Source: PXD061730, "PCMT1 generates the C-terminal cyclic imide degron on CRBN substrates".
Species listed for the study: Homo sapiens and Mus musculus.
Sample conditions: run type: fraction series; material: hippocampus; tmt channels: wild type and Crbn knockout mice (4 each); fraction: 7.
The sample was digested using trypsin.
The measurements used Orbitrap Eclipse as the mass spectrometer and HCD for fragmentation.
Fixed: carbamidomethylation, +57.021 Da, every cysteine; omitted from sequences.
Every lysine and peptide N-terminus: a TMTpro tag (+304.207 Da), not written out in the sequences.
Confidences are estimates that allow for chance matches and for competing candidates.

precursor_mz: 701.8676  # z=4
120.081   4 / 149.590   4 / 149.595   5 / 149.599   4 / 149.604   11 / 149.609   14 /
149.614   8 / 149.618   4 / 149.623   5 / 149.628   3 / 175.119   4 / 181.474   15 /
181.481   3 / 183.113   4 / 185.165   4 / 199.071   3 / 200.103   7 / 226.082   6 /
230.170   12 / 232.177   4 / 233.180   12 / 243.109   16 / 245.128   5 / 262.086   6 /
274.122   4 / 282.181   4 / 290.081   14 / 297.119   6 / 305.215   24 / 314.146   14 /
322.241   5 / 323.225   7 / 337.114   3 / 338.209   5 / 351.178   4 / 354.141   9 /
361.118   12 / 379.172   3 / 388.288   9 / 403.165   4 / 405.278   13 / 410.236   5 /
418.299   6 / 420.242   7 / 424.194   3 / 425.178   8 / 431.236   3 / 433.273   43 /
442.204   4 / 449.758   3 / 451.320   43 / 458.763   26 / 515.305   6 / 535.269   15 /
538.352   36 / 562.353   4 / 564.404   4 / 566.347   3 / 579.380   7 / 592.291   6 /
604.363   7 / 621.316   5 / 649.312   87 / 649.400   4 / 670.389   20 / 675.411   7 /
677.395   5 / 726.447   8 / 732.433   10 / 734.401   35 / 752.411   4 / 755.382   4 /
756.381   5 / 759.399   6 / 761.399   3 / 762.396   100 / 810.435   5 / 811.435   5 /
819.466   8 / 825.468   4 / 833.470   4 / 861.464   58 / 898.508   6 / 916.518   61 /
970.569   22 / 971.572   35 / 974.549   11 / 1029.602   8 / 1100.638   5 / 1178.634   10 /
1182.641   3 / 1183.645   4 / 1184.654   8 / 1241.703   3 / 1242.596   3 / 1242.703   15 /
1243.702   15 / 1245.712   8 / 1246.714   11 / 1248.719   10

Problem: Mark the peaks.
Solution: 451.320 -> y1 +K, 538.352 -> y2 +S, 675.411 -> y3 +H, 338.209 -> y3(2+), 732.433 -> y4 +G, 819.466 -> y5 +S, 410.236 -> y5(2+), 916.518 -> y6 +P, 458.763 -> y6(2+), 1029.602 -> y7 +L, 515.305 -> y7(2+), 1100.638 -> y8 +A, 420.242 -> b1 +D, 535.269 -> b2 +D, 592.291 -> b3 +G, 649.312 -> b4 +G, 762.396 -> b5 +I, 861.464 -> b6 +V, 974.549 -> b7 +I, 898.508 -> y6-18, 449.758 -> y6-18(2+), 621.316 -> a4, 734.401 -> a5, 833.470 -> a6, 200.103 -> internal AQ, 243.109 -> internal QN, 262.086 -> internal CE-28, 274.122 -> internal IC, 282.181 -> internal ALP, 290.081 -> internal CE, 314.146 -> internal AQN, 361.118 -> internal CEA, 379.172 -> internal PSGH, 403.165 -> internal ICE, 442.204 -> internal AQNQ, 305.215 -> intact tag

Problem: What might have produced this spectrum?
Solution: DDGGIVICEAQNQALPSGHSK
Match confidence: almost certain, 99%
Next best: none in contention

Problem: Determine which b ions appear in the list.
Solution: b1, b2, b3, b4, b5, b6 and b7.

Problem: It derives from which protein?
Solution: Cell adhesion molecule 4 (Cadm4, Q8R464, Mus musculus), residues 192 to 212.

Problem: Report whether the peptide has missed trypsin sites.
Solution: None.

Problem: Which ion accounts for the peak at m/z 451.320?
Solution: The ion y1 accounts for m/z 451.320: the last residue (K), charge 1+.